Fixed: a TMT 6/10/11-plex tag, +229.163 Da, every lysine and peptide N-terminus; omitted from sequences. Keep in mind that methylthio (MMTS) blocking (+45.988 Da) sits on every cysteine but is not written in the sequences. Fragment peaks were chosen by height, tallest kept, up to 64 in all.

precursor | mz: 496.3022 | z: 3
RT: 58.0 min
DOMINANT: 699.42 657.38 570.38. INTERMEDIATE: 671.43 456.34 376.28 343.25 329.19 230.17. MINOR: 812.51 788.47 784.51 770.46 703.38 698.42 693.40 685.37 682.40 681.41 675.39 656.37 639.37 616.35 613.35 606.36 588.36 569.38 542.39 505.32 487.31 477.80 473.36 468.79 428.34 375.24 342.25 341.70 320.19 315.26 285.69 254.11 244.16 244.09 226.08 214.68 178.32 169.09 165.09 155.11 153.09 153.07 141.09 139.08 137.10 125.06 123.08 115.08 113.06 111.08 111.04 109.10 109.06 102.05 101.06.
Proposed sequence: LINELSTQ[Ammonia-loss]K
Certainty: 75%
Fragment annotation: 376.28 [y1], 487.31 [y2], 244.16 [y2^2+], 588.36 [y3], 675.39 [y4], 788.47 [y5], 343.25 [b1], 456.34 [b2], 570.38 [b3], 699.42 [b4], 812.51 [b5], 657.38 [y4-H2O], 329.19 [y4-H2O^2+], 770.46 [y5-H2O], 681.41 [b4-H2O], 682.40 [b4-NH3], 315.26 [a1], 428.34 [a2], 542.39 [a3], 671.43 [a4], 784.51 [a5], 226.08 [internal NE-H2O], 244.09 [internal NE], 102.05 [imm. E], 230.17 [whole tag]

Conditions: Organism: Mus musculus. Conditions of this sample: strain: C57BL/6J; material: quadriceps muscle; extract: TiO2 phosphopeptide enrichment (acetyl-lysine flow-through); sex: male; mixed groups: young, aged, aged + Corylin, pooled reference. Protein digestion was performed with trypsin. MS used: Orbitrap Fusion Lumos.